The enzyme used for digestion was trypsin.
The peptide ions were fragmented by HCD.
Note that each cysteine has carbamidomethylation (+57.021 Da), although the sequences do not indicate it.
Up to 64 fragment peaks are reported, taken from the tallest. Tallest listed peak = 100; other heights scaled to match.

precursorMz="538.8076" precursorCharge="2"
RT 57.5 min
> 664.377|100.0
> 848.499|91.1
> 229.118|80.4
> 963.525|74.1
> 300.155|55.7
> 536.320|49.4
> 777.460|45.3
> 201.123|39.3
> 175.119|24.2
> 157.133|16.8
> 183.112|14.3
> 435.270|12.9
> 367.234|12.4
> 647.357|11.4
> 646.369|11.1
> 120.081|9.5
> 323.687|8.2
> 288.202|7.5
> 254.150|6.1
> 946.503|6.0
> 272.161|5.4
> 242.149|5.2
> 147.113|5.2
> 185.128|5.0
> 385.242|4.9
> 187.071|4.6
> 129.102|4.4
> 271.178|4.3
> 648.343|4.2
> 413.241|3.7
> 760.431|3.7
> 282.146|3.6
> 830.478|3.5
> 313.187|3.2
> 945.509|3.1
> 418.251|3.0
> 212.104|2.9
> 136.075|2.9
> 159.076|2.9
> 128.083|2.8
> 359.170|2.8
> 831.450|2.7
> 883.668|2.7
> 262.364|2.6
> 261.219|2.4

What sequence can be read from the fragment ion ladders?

The 2+ precursor at m/z 538.8076 corresponds to a neutral mass of 1075.601 Da.

y ladder (C-terminus first), start = water + proton (19.018):
y1 175.119: +156.101 = R
y2 288.202: +113.083 = L/I
y3 435.270: +147.068 = F
y4 536.320: +101.050 = T
y5 664.377: +128.057 = Q
y6 777.460: +113.083 = L/I
y7 848.499: +71.039 = A
y8 963.525: +115.026 = D
Step from the last y ion to MH+: 113.08 = L/I

From the N-terminus, the b series, with one proton (1.007) as its origin:
b2 229.118: +228.111 = a gap (could be D + L/I, or E + V, or M + P, in either order)
b3 300.155: +71.037 = A
b4 413.241: +113.086 = L/I

Result: LDALQTFIR, 1075.603 Da (calculated). The ladders do not distinguish L from I.

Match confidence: very strong
Assigned peaks: 664.377: y(5)+ | 848.499: y(7)+ | 229.118: b(2)+ | 963.525: y(8)+ | 300.155: b(3)+ | 536.320: y(4)+ | 777.460: y(6)+ | 201.123: a(2)+ | 175.119: y(1)+ | 157.133: internal-AL-CO | 435.270: y(3)+ | 646.369: y(5)-H2O+ | 120.081: immonium F | 323.687: y(5)-H2O++ | 288.202: y(2)+ | 946.503: y(8)-NH3+ | 272.161: a(3)+ | 242.149: internal-LQ | 185.128: internal-AL | 385.242: a(4)+ | 187.071: internal-DA | 271.178: y(2)-NH3+ | 413.241: b(4)+ | 760.431: y(6)-NH3+ | 282.146: b(3)-H2O+ | 313.187: internal-ALQ | 945.509: y(8)-H2O+ | 159.076: internal-DA-CO